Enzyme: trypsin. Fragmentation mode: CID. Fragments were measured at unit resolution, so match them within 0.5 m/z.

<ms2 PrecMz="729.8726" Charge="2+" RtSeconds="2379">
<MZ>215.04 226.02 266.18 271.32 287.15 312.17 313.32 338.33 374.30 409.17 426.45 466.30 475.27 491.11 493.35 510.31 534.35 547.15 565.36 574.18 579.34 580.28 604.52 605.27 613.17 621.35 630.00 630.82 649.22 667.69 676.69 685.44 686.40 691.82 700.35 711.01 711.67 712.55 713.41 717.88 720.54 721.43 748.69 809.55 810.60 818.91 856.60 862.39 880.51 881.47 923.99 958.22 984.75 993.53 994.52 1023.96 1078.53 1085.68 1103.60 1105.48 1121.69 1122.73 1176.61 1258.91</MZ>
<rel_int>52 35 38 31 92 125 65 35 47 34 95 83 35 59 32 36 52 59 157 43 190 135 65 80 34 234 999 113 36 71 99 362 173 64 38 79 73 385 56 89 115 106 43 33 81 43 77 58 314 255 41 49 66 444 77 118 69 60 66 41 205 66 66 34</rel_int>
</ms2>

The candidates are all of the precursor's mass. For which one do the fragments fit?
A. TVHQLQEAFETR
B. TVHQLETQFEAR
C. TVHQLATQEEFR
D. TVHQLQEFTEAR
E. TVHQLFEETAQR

Choose E, TVHQLFEETAQR. Per candidate, the matched b and y ions number 8 for A, 9 for B, 10 for C, 8 for D and 13 for E.

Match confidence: confident
Matched peaks: 338.33 b3, 374.30 y3, 466.30 b4, 475.27 y4, 579.34 b5, 630.00 y10(2+), 862.39 y7-H2O, 880.51 y7, 993.53 y8, 994.52 y8 13C, 1085.68 b9, 1103.60 y9-H2O, 1121.69 y9, 1122.73 y9 13C